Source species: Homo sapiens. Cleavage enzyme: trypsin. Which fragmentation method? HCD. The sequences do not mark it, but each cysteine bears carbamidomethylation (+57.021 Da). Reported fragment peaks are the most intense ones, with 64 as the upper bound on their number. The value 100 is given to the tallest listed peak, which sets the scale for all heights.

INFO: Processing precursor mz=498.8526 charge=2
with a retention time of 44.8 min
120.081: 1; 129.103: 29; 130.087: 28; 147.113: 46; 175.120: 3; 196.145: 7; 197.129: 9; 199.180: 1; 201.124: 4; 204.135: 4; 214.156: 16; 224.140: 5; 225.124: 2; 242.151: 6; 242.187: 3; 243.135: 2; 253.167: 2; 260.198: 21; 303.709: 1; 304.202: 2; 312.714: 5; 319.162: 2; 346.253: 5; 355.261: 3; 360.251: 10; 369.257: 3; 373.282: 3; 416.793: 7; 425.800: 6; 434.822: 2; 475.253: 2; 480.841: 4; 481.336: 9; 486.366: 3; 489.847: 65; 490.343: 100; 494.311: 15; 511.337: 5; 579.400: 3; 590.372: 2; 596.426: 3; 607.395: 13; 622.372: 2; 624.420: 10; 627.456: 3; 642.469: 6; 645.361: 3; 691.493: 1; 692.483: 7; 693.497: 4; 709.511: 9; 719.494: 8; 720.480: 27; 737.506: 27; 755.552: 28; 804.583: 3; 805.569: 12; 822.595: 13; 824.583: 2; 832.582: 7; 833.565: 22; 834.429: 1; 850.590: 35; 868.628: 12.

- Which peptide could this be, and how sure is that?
  #1 QLIRLLLK | 0.99

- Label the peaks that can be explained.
  y1-H2O+	129.103
y1-NH3+	130.087
y1+	147.113
a2+	214.156
b2-H2O+	224.140
b2-NH3+	225.124
b2+	242.151
y2-H2O+	242.187
y2+	260.198
b5-H2O++	303.709
b5-NH3++	304.202
b5++	312.714
b6-H2O++	360.251
b6++	369.257
y3+	373.282
b7-H2O++	416.793
b7++	425.800
y7++	434.822
y4+	486.366
p-H2O++	489.847
p-NH3++	490.343
b4-NH3+	494.311
b4+	511.337
a5+	596.426
b5-NH3+	607.395
b5+	624.420
y5+	642.469
a6+	709.511
b6-H2O+	719.494
b6-NH3+	720.480
b6+	737.506
y6+	755.552
a7+	822.595
b7-H2O+	832.582
b7-NH3+	833.565
b7+	850.590

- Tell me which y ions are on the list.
  y1, y2, y3, y4, y5, y6 and y7.

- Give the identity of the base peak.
  The m/z 490.343 peak is p-NH3++, meaning the whole peptide after loss of ammonia.

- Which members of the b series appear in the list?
  b2, b4, b5, b6 and b7.